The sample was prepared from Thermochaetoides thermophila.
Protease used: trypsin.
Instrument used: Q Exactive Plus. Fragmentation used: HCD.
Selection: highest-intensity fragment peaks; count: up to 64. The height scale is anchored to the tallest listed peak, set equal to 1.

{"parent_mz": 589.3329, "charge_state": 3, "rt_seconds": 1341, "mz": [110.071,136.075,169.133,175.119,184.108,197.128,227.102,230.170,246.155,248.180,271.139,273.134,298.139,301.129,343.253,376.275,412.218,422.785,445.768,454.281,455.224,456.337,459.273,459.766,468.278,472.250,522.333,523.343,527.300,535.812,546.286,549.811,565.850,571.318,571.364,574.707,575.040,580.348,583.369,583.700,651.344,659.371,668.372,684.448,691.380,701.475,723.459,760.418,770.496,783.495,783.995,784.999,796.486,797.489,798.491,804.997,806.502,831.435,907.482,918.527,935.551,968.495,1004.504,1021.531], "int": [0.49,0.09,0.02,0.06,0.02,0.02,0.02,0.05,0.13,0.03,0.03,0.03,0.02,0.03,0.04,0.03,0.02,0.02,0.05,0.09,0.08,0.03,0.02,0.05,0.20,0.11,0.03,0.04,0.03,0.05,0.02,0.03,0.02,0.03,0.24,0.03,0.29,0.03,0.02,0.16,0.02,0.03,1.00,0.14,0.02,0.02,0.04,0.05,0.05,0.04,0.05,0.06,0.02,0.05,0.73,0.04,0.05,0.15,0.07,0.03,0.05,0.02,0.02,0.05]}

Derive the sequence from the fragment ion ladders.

Converting the precursor at m/z 589.3329 (3+) to neutral mass gives 1764.977 Da.

Start at 19.018 (water plus a proton) and follow the y series from the C-terminus:
y1 175.119: +156.101 = R
y2 246.155: +71.036 = A
y4 472.250: +226.095 = a mass that would fit E + P
y5 571.318: +99.068 = V
y6 668.372: +97.054 = P
y7 831.435: +163.063 = Y
y8 968.495: +137.060 = H
Subtracting the last y ion from MH+: 797.49 = residues not identified by this step

The b ions, taken from the N-terminus, build up from a proton (1.007):
b1 343.253: +342.246 = L/I with the terminal +229.16
b2 456.337: +113.084 = L/I
b3 571.364: +115.027 = D
b4 684.448: +113.084 = L/I
b5 798.491: +114.043 = N
b6 935.551: +137.060 = H

The steps fix [+229.1629]-LLDLNHYPV[gap 226.095]AR, where a mass stands for residues that they leave open. L = Leu or Ile.

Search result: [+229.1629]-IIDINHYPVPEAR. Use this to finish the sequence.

Gap 226.095 -> PE (226.095)
Its calculated mass is 1764.973 Da, and the precursor gives 1764.977.

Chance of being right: 0.99
What each peak is: H immonium = 110.071, Y immonium = 136.075, int. PV-CO = 169.133, y1 = 175.119, int. PV = 197.128, int. PE = 227.102, intact tag = 230.170, y2 = 246.155, int. HY-CO = 273.134, int. PEA = 298.139, int. HY = 301.129, b1 = 343.253, y4-NH3 = 455.224, b2 = 456.337, b6-H2O^2+ = 459.273, b6-NH3^2+ = 459.766, b6^2+ = 468.278, y4 = 472.250, b7^2+ = 549.811, y5 = 571.318, b3 = 571.364, y6-NH3 = 651.344, y6 = 668.372, b4 = 684.448, a5 = 770.496, b5 = 798.491, y7 = 831.435, b6-NH3 = 918.527, b6 = 935.551, y8 = 968.495